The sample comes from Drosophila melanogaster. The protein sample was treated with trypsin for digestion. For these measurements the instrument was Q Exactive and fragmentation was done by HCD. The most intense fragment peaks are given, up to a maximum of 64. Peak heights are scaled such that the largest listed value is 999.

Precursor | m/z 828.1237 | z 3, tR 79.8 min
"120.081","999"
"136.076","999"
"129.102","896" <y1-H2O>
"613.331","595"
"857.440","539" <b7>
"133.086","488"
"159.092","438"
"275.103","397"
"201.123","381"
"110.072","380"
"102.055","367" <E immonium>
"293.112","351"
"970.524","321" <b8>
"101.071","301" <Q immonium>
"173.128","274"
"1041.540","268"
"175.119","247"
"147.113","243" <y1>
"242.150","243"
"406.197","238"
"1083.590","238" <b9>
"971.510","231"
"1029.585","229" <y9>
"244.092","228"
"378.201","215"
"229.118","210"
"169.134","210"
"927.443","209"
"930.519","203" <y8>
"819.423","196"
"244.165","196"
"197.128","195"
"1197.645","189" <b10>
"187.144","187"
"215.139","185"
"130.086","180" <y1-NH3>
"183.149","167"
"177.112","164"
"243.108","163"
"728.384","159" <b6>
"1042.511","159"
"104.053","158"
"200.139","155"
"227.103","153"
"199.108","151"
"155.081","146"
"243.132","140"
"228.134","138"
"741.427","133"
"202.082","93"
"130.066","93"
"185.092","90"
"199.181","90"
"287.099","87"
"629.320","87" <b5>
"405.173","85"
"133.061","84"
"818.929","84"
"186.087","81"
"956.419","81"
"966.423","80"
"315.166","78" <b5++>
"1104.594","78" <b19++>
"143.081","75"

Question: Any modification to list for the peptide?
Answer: No.

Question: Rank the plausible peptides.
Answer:
1) RLTEEVELLNQQVDELANLKK (confident, 99%)

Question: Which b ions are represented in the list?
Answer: b5, b6, b7, b8, b9, b10 and b19.

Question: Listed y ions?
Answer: y1, y8 and y9.